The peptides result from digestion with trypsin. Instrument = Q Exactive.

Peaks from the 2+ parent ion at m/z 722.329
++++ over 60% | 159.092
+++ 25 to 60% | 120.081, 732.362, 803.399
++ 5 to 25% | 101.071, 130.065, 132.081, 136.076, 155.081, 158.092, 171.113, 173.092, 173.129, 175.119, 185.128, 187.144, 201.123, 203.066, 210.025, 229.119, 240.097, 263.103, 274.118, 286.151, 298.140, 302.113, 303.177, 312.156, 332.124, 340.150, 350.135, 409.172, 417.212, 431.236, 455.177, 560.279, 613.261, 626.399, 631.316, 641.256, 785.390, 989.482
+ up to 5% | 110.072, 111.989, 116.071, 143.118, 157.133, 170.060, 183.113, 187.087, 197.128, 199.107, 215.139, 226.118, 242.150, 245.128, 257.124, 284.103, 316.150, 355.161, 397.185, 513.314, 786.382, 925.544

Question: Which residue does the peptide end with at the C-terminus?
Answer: Arginine (R)

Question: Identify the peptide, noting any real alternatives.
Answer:
#1 [Gln->pyro-Glu]-QDLDWATAEQQR - almost certain, 99%

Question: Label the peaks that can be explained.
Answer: y1 at 175.119 | y2 at 303.177 | y3 at 431.236 | y4 at 560.279 | y5 at 631.316 | y6 at 732.362 | y7 at 803.399 | y8 at 989.482 | b3 at 340.150 | b4 at 455.177 | b5 at 641.256 | y1-NH3 at 158.092 | y2-NH3 at 286.151 | y7-H2O at 785.390 | a3 at 312.156 | a5 at 613.261 | internal-AT-H2O at 155.081 | internal-AT at 173.092 | internal-DL-CO at 201.123 | internal-DL at 229.119 | internal-QQ at 257.124 | internal-DW-CO at 274.118 | internal-DW at 302.113 | imm Q at 101.071 | imm W at 159.092